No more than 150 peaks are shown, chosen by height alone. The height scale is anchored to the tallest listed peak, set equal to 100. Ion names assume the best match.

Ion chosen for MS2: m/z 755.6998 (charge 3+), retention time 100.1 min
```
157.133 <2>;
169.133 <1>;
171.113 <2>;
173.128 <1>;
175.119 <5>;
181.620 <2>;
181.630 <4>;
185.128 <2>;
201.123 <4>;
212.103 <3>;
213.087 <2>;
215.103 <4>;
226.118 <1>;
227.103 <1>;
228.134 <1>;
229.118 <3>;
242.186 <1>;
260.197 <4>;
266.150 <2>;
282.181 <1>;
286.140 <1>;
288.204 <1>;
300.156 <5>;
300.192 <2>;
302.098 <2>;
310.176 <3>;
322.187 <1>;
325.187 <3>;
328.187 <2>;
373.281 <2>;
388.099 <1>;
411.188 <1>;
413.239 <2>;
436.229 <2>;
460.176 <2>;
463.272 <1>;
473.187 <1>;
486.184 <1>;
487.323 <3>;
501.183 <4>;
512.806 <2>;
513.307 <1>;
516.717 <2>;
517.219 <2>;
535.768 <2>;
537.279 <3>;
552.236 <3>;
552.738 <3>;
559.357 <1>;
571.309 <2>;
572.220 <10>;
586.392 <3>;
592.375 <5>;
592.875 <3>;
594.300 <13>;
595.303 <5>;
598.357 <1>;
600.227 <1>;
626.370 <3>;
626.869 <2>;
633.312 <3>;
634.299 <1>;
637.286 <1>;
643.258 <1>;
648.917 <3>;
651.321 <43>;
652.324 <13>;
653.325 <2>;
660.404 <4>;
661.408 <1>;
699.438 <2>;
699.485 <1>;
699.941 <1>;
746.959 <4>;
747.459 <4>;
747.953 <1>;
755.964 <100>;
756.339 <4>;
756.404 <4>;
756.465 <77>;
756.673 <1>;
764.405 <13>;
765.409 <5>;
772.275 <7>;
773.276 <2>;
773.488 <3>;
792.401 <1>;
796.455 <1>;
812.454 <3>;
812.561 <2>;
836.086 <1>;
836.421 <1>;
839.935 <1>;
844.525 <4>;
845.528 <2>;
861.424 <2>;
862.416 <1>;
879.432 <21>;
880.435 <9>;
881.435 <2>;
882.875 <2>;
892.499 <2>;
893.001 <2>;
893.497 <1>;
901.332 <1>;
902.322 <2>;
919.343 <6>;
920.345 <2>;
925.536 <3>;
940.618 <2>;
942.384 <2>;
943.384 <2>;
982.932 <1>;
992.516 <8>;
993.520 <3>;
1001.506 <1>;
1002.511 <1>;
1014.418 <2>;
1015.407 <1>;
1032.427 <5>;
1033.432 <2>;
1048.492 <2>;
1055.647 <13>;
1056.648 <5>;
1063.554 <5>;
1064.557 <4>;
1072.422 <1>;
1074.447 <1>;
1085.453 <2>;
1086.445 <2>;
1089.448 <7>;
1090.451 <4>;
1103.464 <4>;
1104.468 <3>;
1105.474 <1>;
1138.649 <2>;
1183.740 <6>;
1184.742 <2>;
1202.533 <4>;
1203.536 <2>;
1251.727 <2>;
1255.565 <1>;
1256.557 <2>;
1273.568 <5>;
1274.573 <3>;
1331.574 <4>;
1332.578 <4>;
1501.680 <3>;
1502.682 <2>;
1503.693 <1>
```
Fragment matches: 175.12 y1, 322.19 y2, 436.23 y3, 537.28 y4, 594.30 y5, 651.32 y6, 764.41 y7, 879.43 y8, 992.52 y9, 1063.55 y10, 171.11 b2, 942.38 b10, 1089.45 b11, 1202.53 b12, 1273.57 b13, 1501.68 b15, 633.31 y6-H2O, 634.30 y6-NH3, 861.42 y8-H2O, 1072.42 b11-NH3, 1255.57 b13-H2O, 157.13 int. LA-CO, 185.13 int. LA, 201.12 int. LD-CO, 213.09 int. PD, 228.13 int. LGG, 229.12 int. LD, 286.14 int. DLG, 300.16 int. ALD, 413.24 int. LALD, 486.18 int. PDGSE, 600.23 int. PDGSEN, 595.30 y5 iso1, 652.32 y6 iso1, 653.33 y6 iso2, 765.41 y7 iso1, 880.44 y8 iso1, 881.44 y8 iso2, 943.38 b10 iso1, 993.52 y9 iso1, 1064.56 y10 iso1, 1090.45 b11 iso1, 1203.54 b12 iso1, 1274.57 b13 iso1, 1502.68 b15 iso1, 1503.69 b15 iso2
Leading candidate: GIPDGSENGDFLALDLGGTNFR
How sure: 0.99
Competing matches: n/a
Molecular formula: C98H149N27O35
Monoisotopic mass: 2264.0709 Da
Precursor mass error: +2.9 ppm
Matched intensity: 34%
Residues whose order the peaks leave open: G1-I2, P3-D10

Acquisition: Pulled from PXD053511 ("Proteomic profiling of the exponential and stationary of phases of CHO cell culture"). Species: Cricetulus griseus. Conditions of this sample: strain: CHO-K1GS (non-antibody producing); material: cell pellet; medium: CD FortiCHO with 4 mM L-glutamine; treatment: cycloheximide before harvest; dose: 100 µg/ml for 5 min; time: 96 h (exponential phase). The digest was prepared with trypsin. The measurements used Orbitrap Eclipse as the mass spectrometer and HCD for fragmentation.